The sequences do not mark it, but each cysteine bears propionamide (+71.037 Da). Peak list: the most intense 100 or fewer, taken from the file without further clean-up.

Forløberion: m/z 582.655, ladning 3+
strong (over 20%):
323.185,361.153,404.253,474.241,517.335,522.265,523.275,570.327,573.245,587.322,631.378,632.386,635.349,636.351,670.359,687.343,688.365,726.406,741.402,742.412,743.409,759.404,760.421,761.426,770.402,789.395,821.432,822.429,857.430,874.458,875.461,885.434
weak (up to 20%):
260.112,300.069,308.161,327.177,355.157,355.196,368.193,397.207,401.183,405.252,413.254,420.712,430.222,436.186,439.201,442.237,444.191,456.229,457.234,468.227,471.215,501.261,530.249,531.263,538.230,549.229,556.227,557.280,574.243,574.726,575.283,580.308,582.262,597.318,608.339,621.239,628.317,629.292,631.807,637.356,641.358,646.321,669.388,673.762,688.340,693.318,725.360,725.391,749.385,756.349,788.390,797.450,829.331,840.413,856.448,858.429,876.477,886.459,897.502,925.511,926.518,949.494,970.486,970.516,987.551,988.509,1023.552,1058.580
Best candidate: LTMQITALNENLGTVK
Confidence: 99%
Other candidates: n/a
Mods: none
Molecular formula: C75H132N20O25S
Monoisotopic mass: 1744.9393 Da
Matched intensity: 42%
Bonds covered: 9 of 15
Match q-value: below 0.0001
Protein: Early endosome antigen 1 (EEA1, Q15075)
Measured neutral mass: 1744.943 Da
Order taken from the database: L1-Q4, G13-K16
Peaks accounted for:
361.153 → int TMQ
404.253 → y4
456.229 → b4-18
457.234 → b4-18 M+1
474.241 → b4
517.335 → y5
587.322 → b5
631.378 → y6
632.386 → y6 M+1
670.359 → b6-18
688.365 → b6
741.402 → b7-18
742.412 → y7-18
743.409 → y7-18 M+1
759.404 → b7
760.421 → y7
761.426 → y7 M+1
856.448 → y8-18
857.430 → y8-17
858.429 → y8-17 M+1
874.458 → y8
875.461 → y8 M+1
970.516 → y9-17
987.551 → y9
1058.580 → y10

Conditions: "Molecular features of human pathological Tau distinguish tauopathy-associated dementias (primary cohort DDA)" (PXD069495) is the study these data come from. The origin of the sample is Homo sapiens. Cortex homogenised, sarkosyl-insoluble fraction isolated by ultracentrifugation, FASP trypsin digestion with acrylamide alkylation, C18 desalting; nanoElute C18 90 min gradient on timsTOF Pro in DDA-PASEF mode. Sample details: material: cerebral cortex; clinical group: chronic traumatic encephalopathy; extract: sarkosyl-insoluble fraction. Digestion: trypsin. Run on timsTOF Pro.